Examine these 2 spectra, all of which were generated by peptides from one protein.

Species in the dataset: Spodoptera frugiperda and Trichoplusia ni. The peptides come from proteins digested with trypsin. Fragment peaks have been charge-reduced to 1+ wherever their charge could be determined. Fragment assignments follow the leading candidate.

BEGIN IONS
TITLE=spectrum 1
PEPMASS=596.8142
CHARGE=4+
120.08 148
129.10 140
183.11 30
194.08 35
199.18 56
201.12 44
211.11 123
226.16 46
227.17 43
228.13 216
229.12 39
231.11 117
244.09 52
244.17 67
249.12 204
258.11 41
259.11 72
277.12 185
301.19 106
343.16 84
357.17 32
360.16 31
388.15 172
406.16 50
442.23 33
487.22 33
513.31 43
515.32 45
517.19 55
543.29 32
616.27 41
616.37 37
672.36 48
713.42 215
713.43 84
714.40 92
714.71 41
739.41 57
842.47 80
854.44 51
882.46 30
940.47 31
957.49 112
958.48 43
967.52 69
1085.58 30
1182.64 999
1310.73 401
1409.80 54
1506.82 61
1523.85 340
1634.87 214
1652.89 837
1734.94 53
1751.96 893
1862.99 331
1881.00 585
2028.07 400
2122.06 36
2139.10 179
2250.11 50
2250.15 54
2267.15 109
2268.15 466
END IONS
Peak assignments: y2 244.17, y3 301.19, y5 515.32, y6 616.37, y7 713.42, y8 842.47, y9 957.49, y10 1085.58, y10(2+) 543.29, y11 1182.64, y12 1310.73, y13 1409.80, y14 1523.85, y15 1652.89, y16 1751.96, y17 1881.00, y18 2028.07, b2 228.13, b3 357.17, y1-H2O 129.10, y2-H2O 226.16, y14-NH3 1506.82, y15-H2O 1634.87, y16-NH3 1734.94, y17-H2O 1862.99, y19-H2O 2139.10, y20-H2O 2267.15, y20-NH3 2268.15, b2-NH3 211.11, b4-NH3 487.22, b5-NH3 616.27, internal EV-CO 201.12, internal EV 229.12, internal EN 244.09, internal EF-CO 249.12, internal QE 258.11, internal EF-H2O 259.11, internal EF 277.12, internal VEN 343.16, internal EFE-H2O 388.15, internal EFE 406.16, internal VENV 442.23, imm(F) 120.08
First choice: VQEFEVENVKPKDEPTTLGPK
Reliability: 0.99
Also possible: nothing close

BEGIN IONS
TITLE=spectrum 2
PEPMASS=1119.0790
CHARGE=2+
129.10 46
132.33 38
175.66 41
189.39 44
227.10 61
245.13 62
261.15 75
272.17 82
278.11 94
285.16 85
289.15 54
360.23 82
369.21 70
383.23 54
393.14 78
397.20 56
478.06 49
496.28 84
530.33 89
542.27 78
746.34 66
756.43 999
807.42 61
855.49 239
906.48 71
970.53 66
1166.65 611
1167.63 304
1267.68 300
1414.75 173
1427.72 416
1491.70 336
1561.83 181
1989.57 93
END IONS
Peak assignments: y2 261.15, y3 360.23, y5 530.33, y7 756.43, y8 855.49, y9 970.53, y11 1166.65, y12 1267.68, y13 1414.75, y14 1561.83, y1-H2O 129.10, internal NY 278.11, internal GIN 285.16, internal NYD 393.14, internal PEGLV 496.28
First choice: LGINYDFFTPVDVPEGLVNK
Reliability: 0.99
Also possible: nothing close

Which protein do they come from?
MKI67 FHA domain-interacting nucleolar phosphoprotein (LOC113500530, A0A7E5WAD3, Trichoplusia ni).

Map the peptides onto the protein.
LGINYDFFTPVDVPEGLVNK (205-224), VQEFEVENVKPKDEPTTLGPK (247-267).

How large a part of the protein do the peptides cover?
The coverage comes to 41 of 456 residues, or 9%.